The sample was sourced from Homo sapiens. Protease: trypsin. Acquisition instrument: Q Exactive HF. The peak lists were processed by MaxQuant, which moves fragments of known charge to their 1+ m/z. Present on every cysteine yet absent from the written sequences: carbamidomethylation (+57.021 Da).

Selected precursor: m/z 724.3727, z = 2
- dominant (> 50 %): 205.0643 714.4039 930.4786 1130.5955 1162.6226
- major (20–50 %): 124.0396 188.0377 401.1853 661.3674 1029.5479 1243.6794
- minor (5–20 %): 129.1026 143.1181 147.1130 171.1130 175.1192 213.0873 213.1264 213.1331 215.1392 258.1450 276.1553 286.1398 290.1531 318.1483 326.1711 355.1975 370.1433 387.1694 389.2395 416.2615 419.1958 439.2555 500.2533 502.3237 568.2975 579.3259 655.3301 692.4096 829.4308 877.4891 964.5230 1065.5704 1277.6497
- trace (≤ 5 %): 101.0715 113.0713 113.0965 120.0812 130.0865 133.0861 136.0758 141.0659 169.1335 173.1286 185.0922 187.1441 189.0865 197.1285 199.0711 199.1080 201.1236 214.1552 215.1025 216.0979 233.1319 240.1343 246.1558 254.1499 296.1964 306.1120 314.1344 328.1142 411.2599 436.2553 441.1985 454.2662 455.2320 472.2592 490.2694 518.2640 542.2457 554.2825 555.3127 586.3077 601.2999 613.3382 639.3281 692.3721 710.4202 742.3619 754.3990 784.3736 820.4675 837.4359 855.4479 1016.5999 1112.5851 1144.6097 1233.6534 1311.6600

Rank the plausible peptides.
GM(ox)ITVTDPDLIEK
Confidence: confident, 99%

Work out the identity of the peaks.
- 147.1130: y1
- 276.1553: y2
- 389.2395: y3
- 502.3237: y4
- 714.4039: y6
- 829.4308: y7
- 930.4786: y8
- 1029.5479: y9
- 1130.5955: y10
- 1243.6794: y11
- 205.0643: b2
- 318.1483: b3
- 419.1958: b4
- 518.2640: b5
- 129.1026: y1-H2O
- 130.0865: y1-NH3
- 258.1450: y2-H2O
- 1112.5851: y10-H2O
- 613.3382: y11-H2O(2+)
- 141.0659: b2-CH4SO
- 254.1499: b3-CH4SO
- 355.1975: b4-CH4SO
- 401.1853: b4-H2O
- 454.2662: b5-CH4SO
- 500.2533: b5-H2O
- 555.3127: b6-CH4SO
- 601.2999: b6-H2O
- 290.1531: a3
- 490.2694: a5
- 692.3721: precursor-CH4SO(2+)
- 173.1286: TV-CO internal
- 185.0922: DP-CO internal
- 187.1441: IT-CO internal
- 197.1285: IT-H2O internal
- 201.1236: TV internal
- 213.0873: DP internal
- 215.1392: IT internal
- 314.1344: TDP internal
- 326.1711: PDL internal
- 328.1142: DPD internal
- 439.2555: PDLI internal
- 441.1985: DPDL internal
- 568.2975: PDLIE internal

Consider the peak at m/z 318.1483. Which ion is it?
The m/z 318.1483 peak is b3, meaning the first 3 residues (GMI), charge 1+.

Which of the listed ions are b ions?
b2, b3, b4 and b5.